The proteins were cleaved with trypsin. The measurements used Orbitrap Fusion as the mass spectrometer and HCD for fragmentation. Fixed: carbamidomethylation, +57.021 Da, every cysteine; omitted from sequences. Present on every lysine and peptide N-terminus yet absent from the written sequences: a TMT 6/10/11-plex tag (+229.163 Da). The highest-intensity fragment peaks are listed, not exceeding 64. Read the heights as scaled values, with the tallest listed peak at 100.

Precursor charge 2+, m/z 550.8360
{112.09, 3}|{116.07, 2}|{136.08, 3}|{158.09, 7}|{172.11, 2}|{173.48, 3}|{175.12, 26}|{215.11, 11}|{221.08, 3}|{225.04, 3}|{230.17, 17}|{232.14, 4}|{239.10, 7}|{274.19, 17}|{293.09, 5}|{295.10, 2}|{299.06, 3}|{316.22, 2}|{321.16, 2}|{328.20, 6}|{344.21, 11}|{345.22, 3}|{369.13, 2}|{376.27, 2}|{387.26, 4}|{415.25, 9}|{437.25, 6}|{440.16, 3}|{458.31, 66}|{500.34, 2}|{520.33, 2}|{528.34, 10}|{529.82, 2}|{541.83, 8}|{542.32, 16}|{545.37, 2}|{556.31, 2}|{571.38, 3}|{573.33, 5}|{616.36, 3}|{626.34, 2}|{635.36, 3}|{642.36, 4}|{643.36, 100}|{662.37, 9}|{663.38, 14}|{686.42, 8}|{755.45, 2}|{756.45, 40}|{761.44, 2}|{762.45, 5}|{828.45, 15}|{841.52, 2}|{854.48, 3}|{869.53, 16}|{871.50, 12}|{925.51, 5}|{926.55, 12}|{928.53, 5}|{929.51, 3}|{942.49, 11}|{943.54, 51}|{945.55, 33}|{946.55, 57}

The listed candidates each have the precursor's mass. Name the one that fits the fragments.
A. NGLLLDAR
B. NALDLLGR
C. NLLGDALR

Candidate B, NALDLLGR. Per candidate, the matched b and y ions number 3 for A, 13 for B and 3 for C.

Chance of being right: 99%
Fragment matches: 112.09 is imm(R-NH3) | 158.09 is y1-NH3 | 175.12 is y1 | 215.11 is y2-NH3 | 230.17 is cleaved tag | 232.14 is y2 | 316.22 is a1 | 328.20 is y3-NH3 | 344.21 is b1 | 345.22 is y3 | 387.26 is a2 | 415.25 is b2 | 458.31 is y4 | 500.34 is a3 | 528.34 is b3 | 541.83 is precursor-H2O++ | 542.32 is precursor-NH3++ | 556.31 is y5-NH3 | 573.33 is y5 | 626.34 is b4-NH3 | 643.36 is b4 | 686.42 is y6 | 756.45 is b5 | 869.53 is b6 | 926.55 is b7